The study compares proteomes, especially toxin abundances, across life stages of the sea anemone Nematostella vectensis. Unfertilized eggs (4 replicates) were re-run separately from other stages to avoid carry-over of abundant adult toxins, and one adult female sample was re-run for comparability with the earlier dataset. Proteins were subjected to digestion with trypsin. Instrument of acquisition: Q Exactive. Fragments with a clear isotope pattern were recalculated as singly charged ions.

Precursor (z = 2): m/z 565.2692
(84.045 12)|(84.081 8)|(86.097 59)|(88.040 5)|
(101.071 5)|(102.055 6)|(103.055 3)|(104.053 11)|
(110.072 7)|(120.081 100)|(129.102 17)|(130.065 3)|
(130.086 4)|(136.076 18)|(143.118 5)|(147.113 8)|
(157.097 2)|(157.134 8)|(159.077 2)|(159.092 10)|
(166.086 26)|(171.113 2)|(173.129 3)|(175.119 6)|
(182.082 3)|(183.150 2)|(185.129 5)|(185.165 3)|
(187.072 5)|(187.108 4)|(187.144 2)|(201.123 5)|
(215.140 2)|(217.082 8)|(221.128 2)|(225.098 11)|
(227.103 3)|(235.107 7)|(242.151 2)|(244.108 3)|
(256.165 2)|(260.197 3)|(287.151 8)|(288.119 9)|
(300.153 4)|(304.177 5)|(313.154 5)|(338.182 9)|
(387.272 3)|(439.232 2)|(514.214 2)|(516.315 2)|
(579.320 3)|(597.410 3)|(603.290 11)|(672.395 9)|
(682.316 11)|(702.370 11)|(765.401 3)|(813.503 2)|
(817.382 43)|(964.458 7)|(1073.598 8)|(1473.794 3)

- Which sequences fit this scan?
  * FRPSDVDFF (near certain)

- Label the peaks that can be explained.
  m/z 166.09: y1
m/z 313.15: y2
m/z 304.18: b2
m/z 603.29: b5
m/z 817.38: b7
m/z 964.46: b8
m/z 287.15: b2-NH3
m/z 514.21: int PSDVD
m/z 88.04: Imm-D
m/z 120.08: Imm-F

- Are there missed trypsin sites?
  Count: 0.